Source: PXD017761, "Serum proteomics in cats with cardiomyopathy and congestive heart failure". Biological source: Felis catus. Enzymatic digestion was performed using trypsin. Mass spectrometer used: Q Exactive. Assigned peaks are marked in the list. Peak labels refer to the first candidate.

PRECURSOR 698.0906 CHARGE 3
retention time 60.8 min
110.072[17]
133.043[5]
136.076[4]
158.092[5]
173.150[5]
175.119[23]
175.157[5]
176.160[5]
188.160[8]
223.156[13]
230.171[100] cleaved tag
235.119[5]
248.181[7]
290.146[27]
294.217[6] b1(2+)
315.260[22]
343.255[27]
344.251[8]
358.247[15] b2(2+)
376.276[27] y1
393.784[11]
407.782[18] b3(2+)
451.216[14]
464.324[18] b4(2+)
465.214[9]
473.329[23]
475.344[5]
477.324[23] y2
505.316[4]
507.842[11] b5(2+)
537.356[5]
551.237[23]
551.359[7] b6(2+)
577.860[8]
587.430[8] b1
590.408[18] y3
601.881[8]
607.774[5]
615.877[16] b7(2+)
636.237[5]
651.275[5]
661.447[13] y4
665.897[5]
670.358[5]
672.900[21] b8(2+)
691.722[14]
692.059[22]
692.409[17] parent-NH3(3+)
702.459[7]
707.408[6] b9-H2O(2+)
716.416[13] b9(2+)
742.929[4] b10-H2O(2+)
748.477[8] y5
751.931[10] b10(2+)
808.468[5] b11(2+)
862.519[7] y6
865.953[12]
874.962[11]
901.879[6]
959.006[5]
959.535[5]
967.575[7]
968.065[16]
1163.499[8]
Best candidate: [+229.1629]-K[+229.1629]QVLSSENSALTK[+229.1629], very high, 99%
Mods: a TMT 6/10/11-plex tag on the N-terminus, a TMT 6/10/11-plex tag on K1 and a TMT 6/10/11-plex tag on K13; Elemental formula: C83[13C]12H165N20[15N]3O28; Calculated mass: 2091.2508 Da; Backbone bonds with an ion: 12 of 12; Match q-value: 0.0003; Protein: Complement C3 (C3, A0ABI8ASK7); Order not shown by the fragments: none